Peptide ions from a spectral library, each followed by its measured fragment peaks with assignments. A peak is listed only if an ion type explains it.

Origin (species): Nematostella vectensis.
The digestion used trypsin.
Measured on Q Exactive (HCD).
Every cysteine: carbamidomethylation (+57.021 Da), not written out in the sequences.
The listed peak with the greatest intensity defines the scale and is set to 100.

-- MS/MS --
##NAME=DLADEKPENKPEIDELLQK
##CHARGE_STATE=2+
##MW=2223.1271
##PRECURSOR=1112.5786
201.125	29% a(2)
229.120	28% b(2)
257.163	12% y(2)-H2O
258.145	41% y(2)-NH3
275.174	35% y(2)
300.158	12% b(3)
316.116	12% int ADE
388.261	34% y(3)
415.187	27% b(4)
516.238	11% a(5)
544.229	47% b(5)
630.386	21% y(5)
840.971	21% y(14)++
905.498	31% y(15)++
975.512	12% b(17)++
1084.606	28% y(9)
1104.065	62% precursor-NH3++
1140.559	19% b(10)
1552.820	100% y(13)
How sure: 99%

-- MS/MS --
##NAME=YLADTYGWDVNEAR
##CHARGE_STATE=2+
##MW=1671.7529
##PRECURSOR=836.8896
136.076	85% imm(Y)
175.120	10% y(1)
246.157	12% y(2)
249.161	100% a(2)
277.156	59% b(2)
288.119	14% int ADT
300.157	8% int LAD
348.193	11% b(3)
358.173	8% y(3)-NH3
463.221	9% b(4)
489.243	13% y(4)
536.273	6% a(5)
564.270	7% b(5)
588.313	24% y(5)
703.340	27% y(6)
889.418	20% y(7)
946.440	77% y(8)
1109.506	39% y(9)
1210.555	32% y(10)
1325.584	28% y(11)
1396.620	51% y(12)
How sure: 99%

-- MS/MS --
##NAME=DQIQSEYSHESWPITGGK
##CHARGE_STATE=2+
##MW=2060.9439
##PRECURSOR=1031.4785
147.113	16% y(1)
204.135	11% y(2)
244.094	94% b(2)
261.155	37% y(3)
357.176	15% b(3)
362.205	68% y(4)
572.346	100% y(6)
758.424	13% y(7)
844.891	10% y(15)-NH3++
974.482	11% y(9)
1022.494	9% precursor-H2O++
1022.975	12% precursor-NH3++
1111.555	16% y(10)
1198.601	18% y(11)
1490.616	28% b(12)
1577.709	9% y(14)
How sure: 90%

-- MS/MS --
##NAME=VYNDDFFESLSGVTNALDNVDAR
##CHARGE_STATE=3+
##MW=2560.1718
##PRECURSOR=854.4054
185.129	13% int AL
201.124	60% int SL
216.098	38% int TN
229.118	20% int LD
230.078	15% int ND
235.145	71% a(2)
246.157	93% y(2)
249.124	15% int FE-CO
263.140	32% b(2)
277.120	13% int FE
278.116	13% int YN
287.136	15% int TNA
345.105	14% int NDD
361.184	35% y(3)
574.298	49% y(5)
607.247	16% b(5)
689.324	100% y(6)
802.411	78% y(7)
873.447	48% y(8)
987.486	51% y(9)
1071.511	14% y(10)-NH3
1088.540	71% y(10)
1244.638	17% y(12)
1331.663	24% y(13)
How sure: 99%

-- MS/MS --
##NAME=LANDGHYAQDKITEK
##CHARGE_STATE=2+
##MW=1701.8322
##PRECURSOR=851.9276
129.103	52% y(1)-H2O
130.087	10% y(1)-NH3
147.113	30% y(1)
157.134	9% a(2)
185.129	28% b(2)
195.089	7% int GH
258.145	33% y(2)-H2O
276.156	30% y(2)
377.205	100% y(3)
414.198	8% b(4)
490.291	24% y(4)
580.286	29% a(6)
608.280	44% b(6)
618.382	32% y(5)
645.327	16% y(11)++
733.414	9% y(6)
743.350	13% a(7)
771.350	35% b(7)
842.368	12% b(8)
842.918	35% precursor-H2O++
861.468	10% y(7)
932.499	43% y(8)
970.445	28% b(9)
1085.466	38% b(10)
1095.568	33% y(9)
1213.568	10% b(11)
1232.624	13% y(10)
1308.640	11% b(12)-H2O
1326.635	12% b(12)
How sure: 99%